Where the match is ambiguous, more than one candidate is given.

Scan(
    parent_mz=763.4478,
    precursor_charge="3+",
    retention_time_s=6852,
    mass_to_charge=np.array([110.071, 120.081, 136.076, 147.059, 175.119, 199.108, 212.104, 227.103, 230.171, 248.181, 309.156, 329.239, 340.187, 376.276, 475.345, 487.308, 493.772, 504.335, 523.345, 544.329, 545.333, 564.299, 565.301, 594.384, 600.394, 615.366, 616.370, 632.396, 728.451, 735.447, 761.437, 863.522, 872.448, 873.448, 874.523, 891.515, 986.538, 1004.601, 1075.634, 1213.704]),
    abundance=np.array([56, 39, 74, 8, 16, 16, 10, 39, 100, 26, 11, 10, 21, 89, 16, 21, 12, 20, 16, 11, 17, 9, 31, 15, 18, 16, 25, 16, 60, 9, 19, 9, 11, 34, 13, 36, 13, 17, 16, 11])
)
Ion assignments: 376.276 y1; 504.335 y2; 632.396 y3; 761.437 y4; 874.523 y5; 1213.704 y8; 329.239 b1; 487.308 b3; 600.394 b4; 728.451 b5; 891.515 b6; 1004.601 b7; 1075.634 b8; 615.366 y3-NH3; 863.522 a6; 199.108 internal PE-CO; 227.103 internal PE; 340.187 internal PEL; 136.076 Y immonium; 230.171 tag ion
Putative IDs:
- [TMT6plex]-VGTLQYLAPELLEQQK[TMT6plex] [near certain]
Chemical formula: C99[13C]8H176N22[15N]2O30
Theoretical neutral mass: 2287.3193 Da
Precursor error: +1.0 ppm
Explained intensity: 62%
Backbone bonds with an ion: 12 of 15
Source protein: Inhibitor of nuclear factor kappa-B kinase subunit beta (IKBKB, O14920)
Neutral mass: 2287.322 Da
Order taken from the database: G2-T3, P9-L11

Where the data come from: The sample derives from Homo sapiens. Recorded for this sample: strain: HUDEP2; material: cells; mixed conditions: wild type and HBB knockout. The digesting enzyme was trypsin. How were the spectra acquired? On LTQ Orbitrap, using HCD.